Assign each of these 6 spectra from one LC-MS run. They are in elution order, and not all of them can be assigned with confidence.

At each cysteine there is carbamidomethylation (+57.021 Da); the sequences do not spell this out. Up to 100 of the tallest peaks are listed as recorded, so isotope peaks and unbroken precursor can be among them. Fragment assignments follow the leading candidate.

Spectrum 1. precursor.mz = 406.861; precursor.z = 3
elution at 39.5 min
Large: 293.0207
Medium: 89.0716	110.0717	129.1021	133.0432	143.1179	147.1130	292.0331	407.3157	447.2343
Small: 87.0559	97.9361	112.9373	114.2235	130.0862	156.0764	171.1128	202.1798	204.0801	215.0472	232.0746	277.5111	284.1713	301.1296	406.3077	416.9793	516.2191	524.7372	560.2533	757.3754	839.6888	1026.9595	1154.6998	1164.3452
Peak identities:
147.1130  y1
284.1713  y2
447.2343  y3
524.7372  y8 2+
560.2533  y9 2+
171.1128  b2
129.1021  y1-H2O
130.0862  y1-NH3
516.2191  y8-NH3 2+
143.1179  a2
87.0559  immonium N
110.0717  immonium H
133.0432  immonium C(cam)
Peptide candidates:
1. VACNNNVYHK (prob. 0.95)
Mods: only the fixed ones
Calculated mass: 1217.5611 Da
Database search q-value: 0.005
Species: Nematostella vectensis

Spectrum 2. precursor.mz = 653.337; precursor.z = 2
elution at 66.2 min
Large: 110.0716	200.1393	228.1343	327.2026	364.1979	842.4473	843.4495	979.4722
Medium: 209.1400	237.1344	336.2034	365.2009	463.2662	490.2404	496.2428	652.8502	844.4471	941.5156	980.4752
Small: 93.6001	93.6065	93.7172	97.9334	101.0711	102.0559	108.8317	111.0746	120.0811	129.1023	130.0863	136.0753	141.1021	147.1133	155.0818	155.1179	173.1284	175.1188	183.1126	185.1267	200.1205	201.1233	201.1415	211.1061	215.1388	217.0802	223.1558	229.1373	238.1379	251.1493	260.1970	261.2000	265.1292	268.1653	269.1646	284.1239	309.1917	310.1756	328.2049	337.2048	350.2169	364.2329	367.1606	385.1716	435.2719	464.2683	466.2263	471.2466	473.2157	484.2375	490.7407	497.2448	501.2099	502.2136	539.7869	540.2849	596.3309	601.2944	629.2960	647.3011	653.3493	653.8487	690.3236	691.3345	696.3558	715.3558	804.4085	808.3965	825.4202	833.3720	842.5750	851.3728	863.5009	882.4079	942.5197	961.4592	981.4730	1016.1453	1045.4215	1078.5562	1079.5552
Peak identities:
147.1133  y1
496.2428  y4
696.3558  y6
979.4722  y9
490.2404  y9 2+
228.1343  b2
327.2026  b3
129.1023  y1-H2O
130.0863  y1-NH3
961.4592  y9-H2O
211.1061  b2-NH3
309.1917  b3-H2O
310.1756  b3-NH3
463.2662  b5-H2O
200.1393  a2
284.1239  internal-PGE
385.1716  internal-PGET
484.2375  internal-PGETV
647.3011  internal-PGETVY
102.0559  immonium E
136.0753  immonium Y
201.1415  a2 isotope
229.1373  b2 isotope
328.2049  b3 isotope
464.2683  b5-H2O isotope
490.7407  y9 2+ isotope
497.2448  y4 isotope
980.4752  y9 isotope
981.4730  y9 2nd isotope
Peptide candidates:
1. NLVPGETVYGEK (prob. 0.90)
Mods: none
Calculated mass: 1304.6612 Da
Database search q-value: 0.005
Species: Nematostella vectensis

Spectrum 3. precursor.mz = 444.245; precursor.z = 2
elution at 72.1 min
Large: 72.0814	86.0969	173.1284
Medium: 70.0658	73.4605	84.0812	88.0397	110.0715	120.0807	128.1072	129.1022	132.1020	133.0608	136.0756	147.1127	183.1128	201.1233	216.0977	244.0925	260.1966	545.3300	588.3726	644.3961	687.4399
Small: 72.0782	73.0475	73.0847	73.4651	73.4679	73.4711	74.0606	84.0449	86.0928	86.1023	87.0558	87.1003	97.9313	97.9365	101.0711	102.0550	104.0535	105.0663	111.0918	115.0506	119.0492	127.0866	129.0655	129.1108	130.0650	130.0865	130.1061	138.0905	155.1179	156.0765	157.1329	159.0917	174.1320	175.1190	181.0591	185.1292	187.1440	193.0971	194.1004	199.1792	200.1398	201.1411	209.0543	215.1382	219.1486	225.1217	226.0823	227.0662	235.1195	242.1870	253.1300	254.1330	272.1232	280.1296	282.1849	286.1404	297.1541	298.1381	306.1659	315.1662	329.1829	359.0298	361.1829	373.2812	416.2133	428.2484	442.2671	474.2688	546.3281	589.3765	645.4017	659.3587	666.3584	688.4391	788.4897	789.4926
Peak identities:
147.1127  y1
260.1966  y2
373.2812  y3
545.3300  y5
644.3961  y6
244.0925  b2
129.1022  y1-H2O
130.0865  y1-NH3
242.1870  y2-H2O
226.0823  b2-H2O
227.0662  b2-NH3
88.0397  a1
216.0977  a2
315.1662  a3
272.1232  internal-VGD
286.1404  internal-GDL
72.0814  immonium V
84.0449  immonium Q-NH3
84.0812  immonium K-NH3
86.0969  immonium L/I
101.0711  immonium Q
73.0847  immonium V isotope
87.1003  immonium L/I isotope
546.3281  y5 isotope
645.4017  y6 isotope
Peptide candidates:
1. DQVGDLLK (prob. 0.75)
2. other (prob. 0.25)

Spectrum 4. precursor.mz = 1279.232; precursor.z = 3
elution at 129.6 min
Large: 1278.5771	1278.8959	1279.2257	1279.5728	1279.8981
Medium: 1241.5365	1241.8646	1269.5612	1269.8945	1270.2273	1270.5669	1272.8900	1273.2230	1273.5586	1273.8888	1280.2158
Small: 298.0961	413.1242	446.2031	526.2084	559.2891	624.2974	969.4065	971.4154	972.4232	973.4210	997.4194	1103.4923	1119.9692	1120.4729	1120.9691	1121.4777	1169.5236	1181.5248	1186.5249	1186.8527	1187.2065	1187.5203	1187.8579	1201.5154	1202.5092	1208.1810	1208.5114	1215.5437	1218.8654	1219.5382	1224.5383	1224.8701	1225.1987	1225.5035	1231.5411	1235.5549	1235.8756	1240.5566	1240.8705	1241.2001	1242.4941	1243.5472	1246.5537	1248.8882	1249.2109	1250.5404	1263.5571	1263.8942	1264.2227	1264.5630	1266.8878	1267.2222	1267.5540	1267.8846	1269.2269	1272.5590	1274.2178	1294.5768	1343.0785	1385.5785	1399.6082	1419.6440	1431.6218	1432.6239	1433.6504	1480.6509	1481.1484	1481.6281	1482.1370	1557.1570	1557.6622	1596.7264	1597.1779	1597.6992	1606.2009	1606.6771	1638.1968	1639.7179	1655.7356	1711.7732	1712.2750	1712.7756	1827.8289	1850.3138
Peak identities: no assignments
Peptide candidates: not identified

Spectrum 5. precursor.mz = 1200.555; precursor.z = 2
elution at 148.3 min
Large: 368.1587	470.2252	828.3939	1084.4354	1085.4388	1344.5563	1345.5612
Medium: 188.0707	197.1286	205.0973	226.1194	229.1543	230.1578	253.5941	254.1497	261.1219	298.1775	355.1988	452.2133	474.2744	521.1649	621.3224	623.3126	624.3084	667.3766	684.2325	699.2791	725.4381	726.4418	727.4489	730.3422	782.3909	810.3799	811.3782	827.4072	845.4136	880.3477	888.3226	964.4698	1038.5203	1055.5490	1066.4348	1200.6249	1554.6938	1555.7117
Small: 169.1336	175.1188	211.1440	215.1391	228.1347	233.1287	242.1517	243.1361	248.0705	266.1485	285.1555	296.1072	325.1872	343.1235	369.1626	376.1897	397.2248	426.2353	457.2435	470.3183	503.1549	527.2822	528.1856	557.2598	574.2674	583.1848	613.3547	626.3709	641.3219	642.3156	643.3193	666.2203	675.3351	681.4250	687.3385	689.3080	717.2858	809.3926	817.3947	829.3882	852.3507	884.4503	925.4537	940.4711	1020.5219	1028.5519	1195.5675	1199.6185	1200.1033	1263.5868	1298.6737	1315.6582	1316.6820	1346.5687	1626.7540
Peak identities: no assignments
Peptide candidates: no peptide assigned

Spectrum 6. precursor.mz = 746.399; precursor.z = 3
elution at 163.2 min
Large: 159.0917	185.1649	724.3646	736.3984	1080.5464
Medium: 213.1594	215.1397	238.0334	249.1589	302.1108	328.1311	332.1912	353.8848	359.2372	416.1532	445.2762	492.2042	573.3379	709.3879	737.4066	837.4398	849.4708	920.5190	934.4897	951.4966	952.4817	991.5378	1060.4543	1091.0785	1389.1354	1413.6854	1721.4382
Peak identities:
332.1912  y3
445.2762  y4
573.3379  y5
736.3984  y6
920.5190  y8
1080.5464  y9
213.1594  b2
709.3879  b7-H2O
185.1649  a2
215.1397  internal-TI
737.4066  y6 isotope
Peptide candidates:
1. VINDATIVSIMCALYQLGQK (prob. 0.90)
Mods: only the fixed ones
Calculated mass: 2236.1596 Da
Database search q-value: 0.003
Species: Nematostella vectensis

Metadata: In terms of species, the sample is from Nematostella vectensis. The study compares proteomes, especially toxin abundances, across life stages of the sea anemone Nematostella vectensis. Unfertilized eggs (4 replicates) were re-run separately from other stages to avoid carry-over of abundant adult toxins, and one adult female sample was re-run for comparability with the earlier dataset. Protease used: trypsin. Recorded with HCD fragmentation (instrument: Q Exactive).